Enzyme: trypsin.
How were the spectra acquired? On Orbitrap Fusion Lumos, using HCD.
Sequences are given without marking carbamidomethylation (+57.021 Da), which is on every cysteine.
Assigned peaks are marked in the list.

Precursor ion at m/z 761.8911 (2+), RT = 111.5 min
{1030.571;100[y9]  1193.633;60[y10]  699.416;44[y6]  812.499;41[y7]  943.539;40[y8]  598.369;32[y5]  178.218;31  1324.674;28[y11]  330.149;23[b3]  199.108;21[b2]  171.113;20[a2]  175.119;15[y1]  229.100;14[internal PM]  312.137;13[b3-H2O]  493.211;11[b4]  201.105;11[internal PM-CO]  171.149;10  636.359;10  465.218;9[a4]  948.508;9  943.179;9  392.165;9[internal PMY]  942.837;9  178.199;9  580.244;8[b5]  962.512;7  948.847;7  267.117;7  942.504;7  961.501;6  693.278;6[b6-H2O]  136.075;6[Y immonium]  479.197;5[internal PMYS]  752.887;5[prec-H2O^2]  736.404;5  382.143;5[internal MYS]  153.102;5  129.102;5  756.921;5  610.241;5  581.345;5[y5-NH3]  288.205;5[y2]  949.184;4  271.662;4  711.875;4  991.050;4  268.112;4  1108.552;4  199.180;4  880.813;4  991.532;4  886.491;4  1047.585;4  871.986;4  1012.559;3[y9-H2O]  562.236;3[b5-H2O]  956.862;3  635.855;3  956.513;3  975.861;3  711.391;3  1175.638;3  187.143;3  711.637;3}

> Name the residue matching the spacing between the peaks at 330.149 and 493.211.
Observed difference: 163.062. Matching residue: tyrosine (Y). Residue mass: 163.063.

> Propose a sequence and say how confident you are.
TPMYSMITPNVLR
ID confidence: 99%

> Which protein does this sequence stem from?
Complement C3 (C3, H9EXI6), residues 23 to 35 (shared; other genes: 1).

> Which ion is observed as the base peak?
The peak at m/z 1030.571 is y9: the last 9 residues (SMITPNVLR), charge 1+.

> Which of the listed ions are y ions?
y1, y2, y5, y6, y7, y8, y9, y10 and y11.

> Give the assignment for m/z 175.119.
m/z 175.119: y1, the last residue (R), charge 1+.